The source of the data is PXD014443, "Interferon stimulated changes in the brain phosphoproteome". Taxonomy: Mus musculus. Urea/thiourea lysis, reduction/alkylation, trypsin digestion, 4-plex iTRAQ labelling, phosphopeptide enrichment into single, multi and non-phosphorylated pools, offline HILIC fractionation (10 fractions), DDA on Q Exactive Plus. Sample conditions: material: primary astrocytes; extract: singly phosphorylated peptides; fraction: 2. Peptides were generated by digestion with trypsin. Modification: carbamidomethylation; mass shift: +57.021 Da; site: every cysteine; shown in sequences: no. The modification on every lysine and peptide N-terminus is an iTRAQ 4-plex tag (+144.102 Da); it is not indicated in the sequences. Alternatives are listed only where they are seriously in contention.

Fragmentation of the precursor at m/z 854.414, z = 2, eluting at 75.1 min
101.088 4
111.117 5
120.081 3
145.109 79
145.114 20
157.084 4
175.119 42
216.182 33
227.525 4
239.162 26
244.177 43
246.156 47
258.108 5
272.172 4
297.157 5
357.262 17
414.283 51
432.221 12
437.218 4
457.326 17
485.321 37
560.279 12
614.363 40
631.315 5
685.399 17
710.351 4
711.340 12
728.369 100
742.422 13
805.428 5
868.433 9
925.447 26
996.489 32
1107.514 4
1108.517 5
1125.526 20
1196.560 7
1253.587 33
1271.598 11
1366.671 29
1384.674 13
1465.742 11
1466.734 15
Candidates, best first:
  VLGAEAGAS[+79.9663]PAQGEAR [0.99]
Molecular formula: C65[13C]3H115N21[15N]O27P | Calculated monoisotopic mass: 1706.8111 Da | Bond coverage: 13 of 15 | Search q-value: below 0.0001 | Protein: Cytoplasmic tRNA 2-thiolation protein 2 (Ctu2, Q3U308) | Protein positions: 192-207 | Protein's organism: Mus musculus | Order not shown by the fragments: A8-S9, G13-E14
Marked peaks: {"intact tag": 145.109, "y1": 175.119, "a1": 216.182, "b1": 244.177, "y2": 246.156, "internal GAE": 258.108, "internal PAQ": 297.157, "b2": 357.262, "b3": 414.283, "y4": 432.221, "a4": 457.326, "b4": 485.321, "y5": 560.279, "b5": 614.363, "y6": 631.315, "b6": 685.399, "y7-NH3": 711.340, "y7": 728.369, "b7": 742.422, "prec-H3PO4^2+": 805.428, "y9-H3PO4": 868.433, "y10-H3PO4": 925.447, "y11-H3PO4": 996.489, "y12-H3PO4": 1125.526, "y13-H3PO4": 1196.560, "y14-H3PO4": 1253.587, "y15-H3PO4": 1366.671}